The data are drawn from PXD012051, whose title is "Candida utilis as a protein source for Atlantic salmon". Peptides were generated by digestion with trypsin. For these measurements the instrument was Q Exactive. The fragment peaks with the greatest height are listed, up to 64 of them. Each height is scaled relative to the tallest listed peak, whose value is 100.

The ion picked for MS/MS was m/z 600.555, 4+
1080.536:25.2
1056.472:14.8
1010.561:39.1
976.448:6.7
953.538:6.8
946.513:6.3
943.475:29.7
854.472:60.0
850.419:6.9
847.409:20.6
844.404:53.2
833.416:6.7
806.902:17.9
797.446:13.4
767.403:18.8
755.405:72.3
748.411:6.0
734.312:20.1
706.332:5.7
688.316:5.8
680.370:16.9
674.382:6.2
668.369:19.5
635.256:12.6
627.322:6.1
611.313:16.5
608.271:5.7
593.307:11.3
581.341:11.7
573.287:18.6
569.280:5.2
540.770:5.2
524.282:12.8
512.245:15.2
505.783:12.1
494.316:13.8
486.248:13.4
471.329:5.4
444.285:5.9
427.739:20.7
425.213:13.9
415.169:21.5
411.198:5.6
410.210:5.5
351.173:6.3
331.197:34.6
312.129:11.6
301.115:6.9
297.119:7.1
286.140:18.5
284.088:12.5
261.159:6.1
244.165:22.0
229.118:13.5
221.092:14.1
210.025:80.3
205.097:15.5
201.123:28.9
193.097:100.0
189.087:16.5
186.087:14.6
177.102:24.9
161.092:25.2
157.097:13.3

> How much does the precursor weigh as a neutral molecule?
Neutral mass: 2398.191 Da; formula: (m/z − 1.00728) × 4.

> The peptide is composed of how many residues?
Length: 22 residues.

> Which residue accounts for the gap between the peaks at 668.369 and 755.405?
Measured gap 87.036 versus residue mass 87.032: a match to serine (S).

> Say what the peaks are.
y3-H2O++ = 157.097, internal GQ = 186.087, a2+ = 193.097, internal IS = 201.123, b2+ = 221.092, internal DL = 229.118, y2+ = 244.165, internal DLG = 286.140, internal GQD = 301.115, internal SSH = 312.129, y3+ = 331.197, internal VSSH = 411.198, internal YNH = 415.169, internal SSHI = 425.213, y8++ = 427.739, y4+ = 444.285, y10++ = 505.783, y5+ = 581.341, b5+ = 635.256, y6+ = 668.369, y7+ = 755.405, b7+ = 847.409, y8+ = 854.472, y9+ = 953.538, b8+ = 976.448, y10+ = 1010.561

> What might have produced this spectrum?
GYYNHVLEGQDLGVVSSHISPK
Confidence: almost certain